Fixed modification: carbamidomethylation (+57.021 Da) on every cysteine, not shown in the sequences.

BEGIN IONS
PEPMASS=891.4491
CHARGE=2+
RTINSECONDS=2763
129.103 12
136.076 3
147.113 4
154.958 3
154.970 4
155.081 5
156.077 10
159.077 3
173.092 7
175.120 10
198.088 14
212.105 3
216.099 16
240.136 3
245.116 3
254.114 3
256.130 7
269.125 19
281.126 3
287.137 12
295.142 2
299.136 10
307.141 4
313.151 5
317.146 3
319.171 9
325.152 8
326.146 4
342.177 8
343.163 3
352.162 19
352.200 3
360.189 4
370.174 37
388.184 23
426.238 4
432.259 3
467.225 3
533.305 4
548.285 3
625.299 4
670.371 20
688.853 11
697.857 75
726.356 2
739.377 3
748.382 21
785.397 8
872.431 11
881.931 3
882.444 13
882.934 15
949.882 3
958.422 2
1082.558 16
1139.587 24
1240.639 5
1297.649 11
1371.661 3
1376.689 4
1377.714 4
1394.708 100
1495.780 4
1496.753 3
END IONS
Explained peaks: 175.120 [y1], 319.171 [y3], 432.259 [y4], 533.305 [y5], 670.371 [y6], 785.397 [y7], 872.431 [y8], 1082.558 [y10], 1139.587 [y11], 1240.639 [y12], 1297.649 [y13], 1394.708 [y14], 697.857 [y14(2+)], 1495.780 [y15], 748.382 [y15(2+)], 216.099 [b3], 287.137 [b4], 388.184 [b5], 625.299 [b14(2+)], 1376.689 [y14-18], 688.853 [y14-18(2+)], 739.377 [y15-18(2+)], 198.088 [b3-18], 269.125 [b4-18], 370.174 [b5-18], 467.225 [b6-18], 360.189 [a5], 882.444 [precursor-18(2+)], 882.934 [precursor-17(2+)], 155.081 [PG internal], 159.077 [GT internal], 173.092 [TA internal], 256.130 [TPG internal], 313.151 [PGTG internal], 352.200 [HTL internal]
Sequences that fit:
1. GGTATPGTGPLSDHTLGSR (confident)
Elemental formula: C73H120N24O28; Monoisotopic mass: 1780.8704 Da; Error: +7.4 ppm; Intensity explained: 79%; Bond coverage: 14 of 18; Taxon: Nematostella vectensis; Measured neutral mass: 1780.884 Da; Order not shown by the fragments: G1-T3, P10-L11, G17-S18

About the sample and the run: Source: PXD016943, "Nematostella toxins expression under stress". Biological source: Nematostella vectensis. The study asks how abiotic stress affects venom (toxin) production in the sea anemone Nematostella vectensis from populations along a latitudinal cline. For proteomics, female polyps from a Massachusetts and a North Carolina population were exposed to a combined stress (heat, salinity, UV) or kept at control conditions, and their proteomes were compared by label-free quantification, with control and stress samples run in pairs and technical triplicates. Recorded for this sample: material: whole polyps (3 females pooled); strain: North Carolina population; treatment: control (20 °C, normal conditions). Proteins were digested with trypsin. Instrument and fragmentation method: Q Exactive, HCD.